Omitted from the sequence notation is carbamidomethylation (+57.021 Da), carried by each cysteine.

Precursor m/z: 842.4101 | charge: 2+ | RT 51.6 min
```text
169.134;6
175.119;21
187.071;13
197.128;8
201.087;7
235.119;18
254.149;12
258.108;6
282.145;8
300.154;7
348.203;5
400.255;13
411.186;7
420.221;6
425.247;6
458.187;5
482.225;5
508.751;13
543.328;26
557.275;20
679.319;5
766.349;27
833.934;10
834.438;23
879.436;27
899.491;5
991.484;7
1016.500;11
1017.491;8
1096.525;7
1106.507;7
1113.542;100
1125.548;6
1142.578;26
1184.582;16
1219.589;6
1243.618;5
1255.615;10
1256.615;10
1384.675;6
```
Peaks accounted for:
175.119,y1
187.071,b2
201.087,int(EA)
235.119,int(PH)
282.145,b3-H2O
300.154,b3
348.203,int(PHL)
411.186,b4-H2O
420.221,y4
482.225,b5-H2O
508.751,y9++
557.275,y10++
679.319,y6
766.349,y7
879.436,y8
1016.500,y9
1096.525,y10-NH3
1113.542,y10
1184.582,y11
1255.615,y12
1256.615,y12 13C
1384.675,y13
Match: EGIEAAPHLSCVGSTR [almost certain, 99%]
PTMs: only the fixed ones
Molecular formula: C69H114N22O25S
Calculated mass: 1682.8046 Da
Intensity explained: 65%
Cleavages seen: 11 of 15
Source protein: Methylenetetrahydrofolate reductase (metF, Q1LS18)
Residues: 61-76
Species: Cupriavidus metallidurans

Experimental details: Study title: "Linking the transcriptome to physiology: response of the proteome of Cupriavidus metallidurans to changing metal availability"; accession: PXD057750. Sample origin: Cupriavidus metallidurans CH34. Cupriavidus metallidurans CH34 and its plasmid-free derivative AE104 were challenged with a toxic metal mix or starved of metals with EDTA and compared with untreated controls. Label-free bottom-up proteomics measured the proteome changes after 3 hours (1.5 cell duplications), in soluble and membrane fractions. Recorded for this sample: medium: Tris-buffered mineral salt medium with sodium gluconate. enzyme=trypsin. Note that the data were acquired on Orbitrap Exploris 480 with HCD fragmentation.